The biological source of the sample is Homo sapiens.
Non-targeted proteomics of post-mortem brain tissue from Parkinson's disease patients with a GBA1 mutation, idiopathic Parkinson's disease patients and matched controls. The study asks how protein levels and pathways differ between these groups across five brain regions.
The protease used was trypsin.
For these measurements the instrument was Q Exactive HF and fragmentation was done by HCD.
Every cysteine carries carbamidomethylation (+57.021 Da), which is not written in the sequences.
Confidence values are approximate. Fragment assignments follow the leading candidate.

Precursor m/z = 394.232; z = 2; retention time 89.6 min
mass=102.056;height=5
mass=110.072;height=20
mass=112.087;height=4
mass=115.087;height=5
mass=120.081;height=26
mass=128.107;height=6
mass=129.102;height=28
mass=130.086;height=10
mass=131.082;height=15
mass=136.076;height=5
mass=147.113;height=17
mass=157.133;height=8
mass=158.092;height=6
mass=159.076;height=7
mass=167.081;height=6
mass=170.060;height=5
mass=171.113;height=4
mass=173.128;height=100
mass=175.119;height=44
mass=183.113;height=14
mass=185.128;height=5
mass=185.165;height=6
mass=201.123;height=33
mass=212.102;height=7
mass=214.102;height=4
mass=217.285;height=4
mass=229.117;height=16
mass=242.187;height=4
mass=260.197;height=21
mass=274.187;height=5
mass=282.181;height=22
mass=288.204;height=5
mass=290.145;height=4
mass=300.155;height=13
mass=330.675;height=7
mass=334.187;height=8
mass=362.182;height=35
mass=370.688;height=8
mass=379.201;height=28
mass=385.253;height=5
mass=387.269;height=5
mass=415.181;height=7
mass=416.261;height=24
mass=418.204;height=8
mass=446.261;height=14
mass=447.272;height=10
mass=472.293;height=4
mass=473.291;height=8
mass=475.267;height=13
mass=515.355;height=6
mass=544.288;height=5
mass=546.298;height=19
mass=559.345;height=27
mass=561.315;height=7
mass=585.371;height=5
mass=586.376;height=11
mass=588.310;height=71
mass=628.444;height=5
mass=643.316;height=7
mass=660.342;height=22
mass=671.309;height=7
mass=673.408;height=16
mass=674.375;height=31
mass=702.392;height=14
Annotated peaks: 102.056 imm(E), 129.102 y1-H2O, 130.086 y1-NH3, 147.113 y1, 201.123 a2, 229.117 b2, 242.187 y2-H2O, 260.197 y2, 446.261 y4, 559.345 y5, 674.375 y6
Proposed peptide: LDLGELK
Assignment confidence: 0.85
Runners-up: DLIADLK 0.15
More than one peptide fits the precursor and some of the fragments.
Chemical formula: C35H62N8O12; Cleavages seen: 5 of 6; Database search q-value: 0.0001; Precursor neutral mass: 786.449 Da; Stretches of unproven order: G4-E5